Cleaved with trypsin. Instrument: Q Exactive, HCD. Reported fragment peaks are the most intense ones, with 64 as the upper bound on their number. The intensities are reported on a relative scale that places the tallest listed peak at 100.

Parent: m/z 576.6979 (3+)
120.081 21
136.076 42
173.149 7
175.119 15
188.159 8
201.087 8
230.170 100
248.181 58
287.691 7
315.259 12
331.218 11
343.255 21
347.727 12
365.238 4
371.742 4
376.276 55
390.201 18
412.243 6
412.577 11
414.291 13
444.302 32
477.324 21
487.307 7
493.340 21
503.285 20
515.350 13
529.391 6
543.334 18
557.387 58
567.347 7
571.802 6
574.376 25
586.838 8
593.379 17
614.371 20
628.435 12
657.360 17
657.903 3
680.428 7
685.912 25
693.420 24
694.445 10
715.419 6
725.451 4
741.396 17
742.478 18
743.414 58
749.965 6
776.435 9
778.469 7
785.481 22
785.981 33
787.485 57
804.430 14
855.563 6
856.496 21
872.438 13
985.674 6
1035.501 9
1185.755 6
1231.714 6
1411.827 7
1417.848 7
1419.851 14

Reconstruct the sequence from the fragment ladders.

The precursor ion (m/z 576.6979, charge 3+) has a neutral mass of 1727.072 Da.

For the y series, read from the C-terminus and start from water plus a proton (19.018):
y1 376.276: +357.258 = K(+229.16)
y? 985.674: +609.398 = residues not identified by this step
y? 1185.755: +200.081 = possibly A + E
Remaining mass between the last y ion and MH+: 542.32 = residues not identified by this step

b ions read from the N-terminal end; the starting point is a proton (1.007):
b1 343.255: +342.248 = L/I with the terminal +229.16
b2 414.291: +71.036 = A
b3 543.334: +129.043 = E
b4 614.371: +71.037 = A
b5 743.414: +129.043 = E
b6 856.496: +113.082 = L/I

Given the precursor mass, the b ion at 856.496 and the y ion at 376.276 break bonds that are 496.31 apart: residues not identified by this step

That gives (+229.16)-LAEAEL[496.31 Da]K(+229.16); these steps do not settle the rest. Each L may be isoleucine.

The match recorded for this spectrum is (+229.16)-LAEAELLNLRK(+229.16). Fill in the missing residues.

The gap of 496.31 is LNLR, calculated 496.312.
Its calculated mass is 1727.071 Da, and the precursor gives 1727.072.

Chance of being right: 99%
Ions assigned: [(230.17, "cleaved tag"), (743.41, "b(5)"), (376.28, "y(1)"), (693.42, "y(10)++"), (493.34, "y(6)++"), (856.50, "b(6)"), (343.26, "b(1)"), (614.37, "b(4)"), (543.33, "b(3)"), (742.48, "y(4)-NH3"), (593.38, "y(8)++"), (414.29, "b(2)"), (515.35, "y(2)-NH3"), (315.26, "a(1)"), (628.44, "y(3)-NH3"), (855.56, "y(5)-NH3"), (985.67, "y(6)"), (715.42, "a(5)"), (1185.76, "y(8)"), (371.74, "y(4)-NH3++"), (657.90, "y(9)++")]